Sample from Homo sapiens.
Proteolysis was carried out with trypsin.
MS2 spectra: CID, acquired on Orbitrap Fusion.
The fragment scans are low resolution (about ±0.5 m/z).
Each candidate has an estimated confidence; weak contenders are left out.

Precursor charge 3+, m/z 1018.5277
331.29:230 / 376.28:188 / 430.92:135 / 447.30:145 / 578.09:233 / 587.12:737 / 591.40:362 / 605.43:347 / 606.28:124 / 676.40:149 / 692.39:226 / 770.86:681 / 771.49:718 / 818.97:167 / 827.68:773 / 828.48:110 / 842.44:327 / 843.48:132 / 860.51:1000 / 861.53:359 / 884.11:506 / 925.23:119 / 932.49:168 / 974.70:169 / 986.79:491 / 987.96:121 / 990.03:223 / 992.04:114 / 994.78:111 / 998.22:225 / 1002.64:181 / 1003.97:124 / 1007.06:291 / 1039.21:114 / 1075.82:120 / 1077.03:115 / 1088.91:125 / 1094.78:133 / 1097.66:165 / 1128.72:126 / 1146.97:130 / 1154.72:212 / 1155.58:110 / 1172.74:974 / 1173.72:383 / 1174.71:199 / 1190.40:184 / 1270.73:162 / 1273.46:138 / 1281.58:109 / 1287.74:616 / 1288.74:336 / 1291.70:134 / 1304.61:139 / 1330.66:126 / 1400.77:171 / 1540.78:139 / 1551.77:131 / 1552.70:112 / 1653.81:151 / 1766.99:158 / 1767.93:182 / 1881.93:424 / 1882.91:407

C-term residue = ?
K (lysine).

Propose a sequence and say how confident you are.
[TMT6plex]-TPYTPNSQYQMLLDPTNPSAGTAK[TMT6plex]
ID confidence: 0.99

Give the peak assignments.
b1: 331.29
y1: 376.28
y7^2+: 430.92
y2: 447.30
y10^2+: 587.12
b3: 591.40
y4: 605.43
y4 isotope: 606.28
y5: 676.40
b4: 692.39
b11^2+: 770.86
b5-18: 771.49
b12^2+: 827.68
y7: 860.51
y7 isotope: 861.53
b13^2+: 884.11
b14-18^2+: 932.49
y8: 974.70
b15^2+: 990.03
y9 or y18^2+: 1075.82
b17^2+: 1097.66
y10-18: 1154.72
y10-18 isotope: 1155.58
y10: 1172.74
y10 isotope: 1173.72
y11-17: 1270.73
b9: 1281.58
y11: 1287.74
y11 isotope: 1288.74
b22^2+ or y22-18^2+: 1304.61
b23-18^2+: 1330.66
y12: 1400.77
b11: 1540.78
b12: 1653.81
b13: 1766.99
b13 isotope: 1767.93
b14: 1881.93
b14 isotope: 1882.91

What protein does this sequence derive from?
MYND-type zinc finger-containing chromatin reader ZMYND8 (ZMYND8, Q9ULU4), residues 367 to 390.

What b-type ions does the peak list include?
b1, b3, b4, b9, b11, b12, b13, b14, b15 and b17.